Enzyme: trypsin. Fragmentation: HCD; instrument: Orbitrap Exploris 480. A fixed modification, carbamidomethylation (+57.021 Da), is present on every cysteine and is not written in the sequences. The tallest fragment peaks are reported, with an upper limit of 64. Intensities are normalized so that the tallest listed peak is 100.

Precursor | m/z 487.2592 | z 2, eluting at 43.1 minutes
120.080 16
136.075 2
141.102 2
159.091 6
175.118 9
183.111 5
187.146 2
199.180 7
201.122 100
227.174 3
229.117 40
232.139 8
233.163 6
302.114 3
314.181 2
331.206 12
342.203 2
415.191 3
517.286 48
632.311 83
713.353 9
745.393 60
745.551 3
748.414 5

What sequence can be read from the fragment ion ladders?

Neutral precursor mass: 972.504 Da, from m/z 487.2592 at charge 2+.

From the C-terminus, the y series, with water plus one proton (19.018) as its origin:
y1 175.118: +156.100 = R
y2 232.139: +57.021 = G
y3 331.206: +99.067 = V
y4 517.286: +186.080 = W
y5 632.311: +115.025 = D
y6 745.393: +113.082 = L/I
Whole peptide (MH+) minus the last y ion: 228.12 = a gap that fits D + L/I, or E + V (order open)

We read the b series from the N-terminus, starting from a proton (1.007):
b2 229.117: +228.110 = a gap that fits D + L/I, or E + V, or M + P (order open)
b3 342.203: +113.086 = L/I

That gives <gap 228.110>LDWVGR; these steps do not settle the rest. Read L as L or I.

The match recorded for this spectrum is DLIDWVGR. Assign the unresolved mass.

- DL: calculated 228.111, observed 228.110
Total: 972.503 Da calculated, 972.504 Da from the precursor.

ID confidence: near certain, 99%
Assignments:
- 201.122: a2
- 632.311: y5
- 745.393: y6
- 517.286: y4
- 229.117: b2
- 331.206: y3
- 175.118: y1
- 232.139: y2
- 199.180: LI-28 internal
- 159.091: imm(W)
- 302.114: DW internal
- 227.174: LI internal
- 314.181: y3-17
- 342.203: b3